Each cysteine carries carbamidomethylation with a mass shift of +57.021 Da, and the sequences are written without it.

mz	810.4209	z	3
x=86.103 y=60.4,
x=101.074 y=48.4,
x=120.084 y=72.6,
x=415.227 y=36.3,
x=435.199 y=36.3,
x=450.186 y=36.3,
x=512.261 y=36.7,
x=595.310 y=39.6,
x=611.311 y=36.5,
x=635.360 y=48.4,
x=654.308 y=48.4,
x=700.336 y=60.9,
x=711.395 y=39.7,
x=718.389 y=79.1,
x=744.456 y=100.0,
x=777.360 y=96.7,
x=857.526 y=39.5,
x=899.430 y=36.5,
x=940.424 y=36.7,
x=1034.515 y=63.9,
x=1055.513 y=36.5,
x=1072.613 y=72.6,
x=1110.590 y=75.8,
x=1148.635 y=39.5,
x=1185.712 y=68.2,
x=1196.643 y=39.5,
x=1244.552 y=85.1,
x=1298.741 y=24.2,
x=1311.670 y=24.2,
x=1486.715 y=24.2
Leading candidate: SQLDHGTYNDLISQLEELILK [weak, 60%]
Neutral mass: 2428.241 Da
Annotated peaks: 744.46 -> y6; 857.53 -> y7; 899.43 -> b16-17^2; 1072.61 -> y9; 1185.71 -> y10; 1244.55 -> b11

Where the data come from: The specimen is from Homo sapiens. Conditions of this sample: material: induced pluripotent stem cells; strain: 32R1-P32. Digestion was done with trypsin. Note that the instrument was TripleTOF 5600.